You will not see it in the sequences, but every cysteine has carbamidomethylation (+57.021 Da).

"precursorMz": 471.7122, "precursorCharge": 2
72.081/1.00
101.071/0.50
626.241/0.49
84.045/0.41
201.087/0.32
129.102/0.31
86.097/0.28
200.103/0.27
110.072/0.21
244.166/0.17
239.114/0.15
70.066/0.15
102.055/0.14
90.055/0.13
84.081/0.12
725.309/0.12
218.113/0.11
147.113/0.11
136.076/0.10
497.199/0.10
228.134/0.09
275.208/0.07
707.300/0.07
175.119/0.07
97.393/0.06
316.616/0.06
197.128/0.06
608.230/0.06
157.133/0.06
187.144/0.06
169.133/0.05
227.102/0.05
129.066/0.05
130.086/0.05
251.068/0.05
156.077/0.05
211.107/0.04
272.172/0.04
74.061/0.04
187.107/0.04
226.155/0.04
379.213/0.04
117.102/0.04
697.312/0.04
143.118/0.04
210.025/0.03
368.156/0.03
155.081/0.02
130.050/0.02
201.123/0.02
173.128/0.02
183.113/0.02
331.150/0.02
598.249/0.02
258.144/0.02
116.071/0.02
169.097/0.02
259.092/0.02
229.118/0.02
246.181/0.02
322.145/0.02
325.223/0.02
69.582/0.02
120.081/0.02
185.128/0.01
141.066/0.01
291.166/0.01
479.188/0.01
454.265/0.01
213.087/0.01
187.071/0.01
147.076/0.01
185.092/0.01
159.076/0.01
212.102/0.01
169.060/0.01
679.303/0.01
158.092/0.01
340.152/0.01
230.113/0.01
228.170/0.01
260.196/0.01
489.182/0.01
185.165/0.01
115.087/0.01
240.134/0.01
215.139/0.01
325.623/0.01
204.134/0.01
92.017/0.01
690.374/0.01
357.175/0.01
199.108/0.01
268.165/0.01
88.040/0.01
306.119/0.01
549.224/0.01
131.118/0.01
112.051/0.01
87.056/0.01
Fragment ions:
* 90.055 = y1
* 218.113 = y2
* 239.114 = b2
* 368.156 = b3
* 497.199 = b4
* 626.241 = b5
* 725.309 = b6
* 200.103 = y2-H2O
* 201.087 = y2-NH3
* 479.188 = b4-H2O
* 608.230 = b5-H2O
* 707.300 = b6-H2O
* 598.249 = a5
* 697.312 = a6
* 357.175 = internal-EVQ
* 489.182 = internal-TEEE
* 72.081 = imm. V
* 74.061 = imm. T
* 84.045 = imm. E-H2O
* 101.071 = imm. Q
* 102.055 = imm. E
* 110.072 = imm. H
Sequence: HTEEEVQA
Match probability: 98%
Formula: C38H59N11O17 | Monoisotopic mass: 941.4090 Da | Protein match: KOW domain-containing protein (PLOB_00025520, A0ABN8NR01) | Species: Porites lobata | Residues the ladder does not order: H1-T2

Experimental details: Taxonomy: Porites lobata. Recorded for this sample: material: coral fragment; extract: host S9 post-mitochondrial protein fraction, tryptic digest. Protease: trypsin. The instrument in this experiment was Q Exactive; ions were fragmented by HCD.